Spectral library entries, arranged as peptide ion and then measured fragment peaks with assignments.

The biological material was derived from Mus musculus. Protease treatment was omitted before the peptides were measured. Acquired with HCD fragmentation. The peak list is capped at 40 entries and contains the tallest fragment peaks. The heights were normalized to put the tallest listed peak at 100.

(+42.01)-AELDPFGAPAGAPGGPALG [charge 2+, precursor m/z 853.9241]
BEGIN PEAKS
(568.310 100) y7,
(243.098 78) b2,
(302.150 61) int(PFG),
(597.331 52),
(493.277 45) int(PGGPAL),
(373.188 45) int(PFGA),
(380.193 38) int(PGGPA),
(340.151 38) int(ELD-H2O),
(358.161 35) int(ELD),
(114.055 35) b1,
(864.458 33) y11,
(356.182 31) b3,
(465.283 25),
(471.209 22) b4,
(217.134 22),
(345.192 19),
(669.336 17),
(357.214 16) y4,
(102.056 16) immonium E,
(245.129 16),
(225.124 15),
(169.097 14),
(328.187 14) a3,
(789.426 14),
(772.352 13) b7,
(226.119 13) int(GAP),
(129.103 12),
(352.198 11),
(508.252 11),
(676.342 10),
(568.263 10) b5,
(297.156 10) int(GAPA),
(197.129 10),
(212.103 9) int(PGG),
(184.074 9),
(189.124 9) y2,
(880.432 8),
(1236.639 8) y15,
(320.161 8),
(488.215 8)
END PEAKS
Est. probability: 99%

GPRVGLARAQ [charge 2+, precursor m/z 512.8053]
BEGIN PEAKS
(129.103 100),
(504.292 87) p-NH3(2+),
(448.776 65),
(404.252 38) b8(2+),
(615.358 34) y6,
(130.050 32) y1-NH3,
(147.077 29) y1,
(714.427 29) y7,
(490.294 26),
(294.156 25) b3-NH3,
(184.074 25),
(145.061 21),
(120.081 17),
(218.114 16) y2,
(110.072 16),
(242.187 15),
(127.087 14) a2,
(156.077 14),
(439.770 14) b9(2+),
(311.183 14) b3,
(179.049 14),
(136.062 14),
(155.082 13) b2,
(495.287 13),
(213.124 13),
(503.801 12) p-H2O(2+),
(790.469 12) b8-NH3,
(116.071 11),
(425.773 11),
(148.061 11),
(136.076 10),
(303.203 10),
(126.055 9),
(122.027 9),
(183.150 9),
(583.310 9),
(395.739 9) b8-NH3(2+),
(308.091 9),
(651.394 9) b7,
(244.166 9)
END PEAKS
Est. probability: 99%